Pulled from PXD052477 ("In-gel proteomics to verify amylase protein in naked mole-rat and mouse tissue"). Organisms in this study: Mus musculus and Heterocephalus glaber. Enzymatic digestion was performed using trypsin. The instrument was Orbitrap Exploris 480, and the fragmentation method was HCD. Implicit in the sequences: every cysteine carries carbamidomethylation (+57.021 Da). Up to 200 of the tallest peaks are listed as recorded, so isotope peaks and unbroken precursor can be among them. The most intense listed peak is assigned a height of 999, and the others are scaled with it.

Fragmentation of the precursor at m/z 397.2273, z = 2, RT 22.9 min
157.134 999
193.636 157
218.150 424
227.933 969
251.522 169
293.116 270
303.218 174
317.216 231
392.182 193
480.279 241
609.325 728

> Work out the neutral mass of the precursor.
792.440 Da, calculated as (m/z − 1.00728) × 2.

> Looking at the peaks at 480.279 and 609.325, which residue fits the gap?
The distance between the peaks is 129.046, which fits the residue mass of glutamate (E), 129.043.

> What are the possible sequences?
ALEYVAK
Estimated confidence: 99%

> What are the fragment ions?
157.134 [a2] | 218.150 [y2] | 317.216 [y3] | 392.182 [EYV internal] | 480.279 [y4] | 609.325 [y5]

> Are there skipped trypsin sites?
No missed cleavages.